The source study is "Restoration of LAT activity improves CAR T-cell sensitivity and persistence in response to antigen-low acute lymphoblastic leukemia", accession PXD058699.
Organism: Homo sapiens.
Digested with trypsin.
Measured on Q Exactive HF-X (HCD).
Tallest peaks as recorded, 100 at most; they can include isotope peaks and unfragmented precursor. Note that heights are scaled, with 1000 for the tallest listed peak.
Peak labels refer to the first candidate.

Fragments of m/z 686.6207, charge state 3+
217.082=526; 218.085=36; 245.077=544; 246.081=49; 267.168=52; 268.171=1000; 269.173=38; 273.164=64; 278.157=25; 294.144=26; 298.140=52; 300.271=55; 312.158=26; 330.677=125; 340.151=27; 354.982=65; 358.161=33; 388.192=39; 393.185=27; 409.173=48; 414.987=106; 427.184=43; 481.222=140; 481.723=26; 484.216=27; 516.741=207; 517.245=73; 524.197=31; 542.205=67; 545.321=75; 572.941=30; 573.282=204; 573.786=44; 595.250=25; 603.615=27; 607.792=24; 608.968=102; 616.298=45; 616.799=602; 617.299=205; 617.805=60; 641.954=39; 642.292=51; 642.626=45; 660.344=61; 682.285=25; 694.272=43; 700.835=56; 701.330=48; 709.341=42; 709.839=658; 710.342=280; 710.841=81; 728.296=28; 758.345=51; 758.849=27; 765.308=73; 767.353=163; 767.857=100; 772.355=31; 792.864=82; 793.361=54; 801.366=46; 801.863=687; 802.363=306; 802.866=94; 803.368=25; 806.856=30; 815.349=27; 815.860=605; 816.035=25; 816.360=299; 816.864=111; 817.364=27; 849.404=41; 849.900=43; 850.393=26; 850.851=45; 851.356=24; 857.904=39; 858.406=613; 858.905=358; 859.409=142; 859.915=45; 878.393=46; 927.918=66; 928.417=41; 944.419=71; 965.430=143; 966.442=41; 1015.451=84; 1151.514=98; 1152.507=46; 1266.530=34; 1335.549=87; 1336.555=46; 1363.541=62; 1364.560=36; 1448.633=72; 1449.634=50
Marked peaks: 268.171 y2; 545.321 y4; 273.164 y4 2+; 660.344 y5; 330.677 y5 2+; 388.192 y6 2+; 481.222 y8 2+; 516.741 y9 2+; 573.282 y10 2+; 616.799 y11 2+; 709.839 y12 2+; 767.353 y13 2+; 850.851 y14 2+; 245.077 b2; 358.161 b3; 758.345 y6-NH3; 944.419 y8-NH3; 1015.451 y9-NH3; 607.792 y11-H2O 2+; 700.835 y12-H2O 2+; 801.863 y14-H3PO4 2+; 858.406 y15-H3PO4 2+; 340.151 b3-H2O; 427.184 b4-H3PO4; 542.205 b5-H3PO4; 217.082 a2; 278.157 DR(+6.02) internal; 393.185 DDR(+6.02) internal; 218.085 a2 isotope; 246.081 b2 isotope; 269.173 y2 isotope; 481.723 y8 2+ isotope; 517.245 y9 2+ isotope; 573.786 y10 2+ isotope; 617.299 y11 2+ isotope; 617.805 y11 2+ 2nd isotope; 701.330 y12-H2O 2+ isotope; 710.342 y12 2+ isotope; 710.841 y12 2+ 2nd isotope; 767.857 y13 2+ isotope; 802.363 y14-H3PO4 2+ isotope; 802.866 y14-H3PO4 2+ 2nd isotope; 803.368 y14-H3PO4 2+ 3rd isotope; 851.356 y14 2+ isotope; 858.905 y15-H3PO4 2+ isotope; 859.409 y15-H3PO4 2+ 2nd isotope; 859.915 y15-H3PO4 2+ 3rd isotope
First choice: DELS(+79.97)DWSLAGEDDR(+6.02)DSR(+6.02)
Estimated confidence: 0.99
Also possible: nothing close
Modifications: phosphorylation on S4, a heavy SILAC label on R14 and a heavy SILAC label on R17
Formula: C67[13C]12H121N24O38P
Share of listed intensity explained: 71%
Bonds covered: 12 of 16
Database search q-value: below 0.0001
Species: Homo sapiens
Precursor neutral mass: 2056.840 Da